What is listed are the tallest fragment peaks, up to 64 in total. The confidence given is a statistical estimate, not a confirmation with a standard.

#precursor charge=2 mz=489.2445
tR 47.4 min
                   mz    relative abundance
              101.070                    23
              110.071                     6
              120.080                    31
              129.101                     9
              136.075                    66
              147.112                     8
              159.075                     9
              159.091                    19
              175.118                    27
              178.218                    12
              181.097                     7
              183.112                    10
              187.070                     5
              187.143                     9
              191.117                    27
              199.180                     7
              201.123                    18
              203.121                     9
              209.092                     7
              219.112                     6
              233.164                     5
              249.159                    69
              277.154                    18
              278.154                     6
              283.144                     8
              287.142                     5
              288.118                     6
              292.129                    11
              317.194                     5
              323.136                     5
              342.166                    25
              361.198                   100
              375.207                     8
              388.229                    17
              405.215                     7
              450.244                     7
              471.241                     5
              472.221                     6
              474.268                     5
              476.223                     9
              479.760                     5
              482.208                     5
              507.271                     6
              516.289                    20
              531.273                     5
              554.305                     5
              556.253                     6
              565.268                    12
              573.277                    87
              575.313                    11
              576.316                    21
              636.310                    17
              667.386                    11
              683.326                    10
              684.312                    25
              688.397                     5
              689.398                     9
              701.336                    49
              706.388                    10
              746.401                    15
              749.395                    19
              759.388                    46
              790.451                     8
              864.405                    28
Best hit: LYQPDWR (99%)
Calculated mass: 976.4767 Da
Precursor mass error: -2.3 ppm
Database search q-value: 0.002
Organism: Homo sapiens
Specificity: one end was not made by the enzyme
Ion assignments: Q immonium = 101.070, Y immonium = 136.075, W immonium = 159.091, y1 = 175.118, a2 = 249.159, b2 = 277.154, y4++ = 287.142, YQ internal = 292.129, y5-H2O++ = 342.166, y2 = 361.198, b3 = 405.215, y3 = 476.223, y4-NH3 = 556.253, y4 = 573.277, y5-H2O = 683.326, y5-NH3 = 684.312, y5 = 701.336, y6 = 864.405

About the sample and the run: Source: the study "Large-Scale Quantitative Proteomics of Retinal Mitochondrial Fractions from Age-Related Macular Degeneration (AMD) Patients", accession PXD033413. Source organism: Homo sapiens. Recorded for this sample: material: retinal pigment epithelium, organelle-enriched fraction; clinical group: early AMD (Minnesota Grading System stage 2). Protein digestion was performed with trypsin. Instrument for these spectra: Orbitrap Fusion Lumos.